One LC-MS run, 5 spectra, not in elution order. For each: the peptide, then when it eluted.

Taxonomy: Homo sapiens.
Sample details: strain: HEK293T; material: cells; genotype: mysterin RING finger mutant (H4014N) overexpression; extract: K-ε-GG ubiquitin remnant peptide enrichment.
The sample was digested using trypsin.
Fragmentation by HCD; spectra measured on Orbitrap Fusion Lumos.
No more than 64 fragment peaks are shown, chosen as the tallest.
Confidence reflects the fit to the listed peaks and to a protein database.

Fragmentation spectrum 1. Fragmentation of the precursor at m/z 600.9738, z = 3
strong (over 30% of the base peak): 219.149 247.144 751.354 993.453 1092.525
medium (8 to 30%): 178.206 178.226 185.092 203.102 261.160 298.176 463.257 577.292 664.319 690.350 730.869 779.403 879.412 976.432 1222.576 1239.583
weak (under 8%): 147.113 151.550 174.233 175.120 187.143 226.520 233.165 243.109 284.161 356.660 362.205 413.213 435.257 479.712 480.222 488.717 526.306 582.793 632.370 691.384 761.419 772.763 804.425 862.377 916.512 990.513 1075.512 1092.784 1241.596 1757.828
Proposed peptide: FVTTLFVNQSSK[+114.0429]C[+57.0215]R [0.99]
Fragment matches: 175.12 y1+; 185.09 internal-TT-H2O; 203.10 internal-TT; 219.15 a2+; 233.17 internal-LF-CO; 243.11 internal-NQ; 247.14 b2+; 261.16 internal-LF; 463.26 internal-TTLF; 488.72 y7-NH3++; 577.29 y3+; 664.32 y4+; 691.38 b6-H2O+; 751.35 y5+; 862.38 y6-NH3+; 879.41 y6+; 976.43 y7-NH3+; 993.45 y7+; 1075.51 y8-NH3+; 1092.53 y8+; 1222.58 y9-NH3+; 1239.58 y9+
RT: 60.9 min

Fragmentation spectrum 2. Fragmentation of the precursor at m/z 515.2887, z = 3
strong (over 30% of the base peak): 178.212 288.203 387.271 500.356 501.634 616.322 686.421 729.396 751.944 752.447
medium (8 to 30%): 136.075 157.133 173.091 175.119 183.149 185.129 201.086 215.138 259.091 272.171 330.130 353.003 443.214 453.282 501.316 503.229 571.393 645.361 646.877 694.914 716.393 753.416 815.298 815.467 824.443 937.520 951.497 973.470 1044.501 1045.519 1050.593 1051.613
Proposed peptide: K[+114.0429]MELLEDALVLR [0.99]
Fragment matches: 175.12 y1+; 288.20 y2+; 387.27 y3+; 500.36 y4+; 503.23 b3+; 571.39 y5+; 686.42 y6+; 729.40 b5+; 815.47 y7+; 973.47 b7+; 1044.50 b8+
RT: 80.7 min

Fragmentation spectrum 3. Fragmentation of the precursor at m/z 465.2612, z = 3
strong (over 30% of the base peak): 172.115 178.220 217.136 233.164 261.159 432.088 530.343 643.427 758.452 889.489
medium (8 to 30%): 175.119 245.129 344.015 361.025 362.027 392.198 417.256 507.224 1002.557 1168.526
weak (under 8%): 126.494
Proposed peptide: MIFLMDLLK[+114.0429]R [0.99]
Fragment matches: 175.12 y1+; 217.14 a2+; 233.16 internal-IF-CO; 245.13 b2+; 261.16 internal-IF; 392.20 b3+; 417.26 y2+; 507.22 internal-FLMD; 530.34 y3+; 643.43 y4+; 758.45 y5+; 889.49 y6+; 1002.56 y7+
RT: 89.9 min

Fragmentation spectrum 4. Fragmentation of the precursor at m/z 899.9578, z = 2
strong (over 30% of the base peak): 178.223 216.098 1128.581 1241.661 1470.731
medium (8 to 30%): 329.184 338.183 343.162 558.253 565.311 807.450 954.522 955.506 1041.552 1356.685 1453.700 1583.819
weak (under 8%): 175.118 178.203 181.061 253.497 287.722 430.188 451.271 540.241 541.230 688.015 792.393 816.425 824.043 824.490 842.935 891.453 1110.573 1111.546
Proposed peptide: SQLNDISSFK[+114.0429]NIYR [0.99]
Fragment matches: 175.12 y1+; 216.10 b2+; 329.18 b3+; 338.18 y2+; 343.16 internal-LND; 451.27 y3+; 540.24 b5-H2O+; 541.23 b5-NH3+; 558.25 b5+; 565.31 y4+; 807.45 y5+; 891.45 prec-NH3++; 954.52 y6+; 1041.55 y7+; 1110.57 y8-H2O+; 1111.55 y8-NH3+; 1128.58 y8+; 1241.66 y9+; 1356.69 y10+; 1453.70 y11-NH3+; 1470.73 y11+; 1583.82 y12+
RT: 67.9 min

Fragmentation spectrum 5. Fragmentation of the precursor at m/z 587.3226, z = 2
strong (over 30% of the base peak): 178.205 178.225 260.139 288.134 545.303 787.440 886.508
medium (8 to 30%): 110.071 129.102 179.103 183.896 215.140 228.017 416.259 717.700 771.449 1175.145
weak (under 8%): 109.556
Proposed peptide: TWVK[+114.0429]ELQR [0.99]
Fragment matches: 260.14 a2+; 288.13 b2+; 416.26 y3+; 545.30 y4+; 787.44 y5+; 886.51 y6+
RT: 47.8 min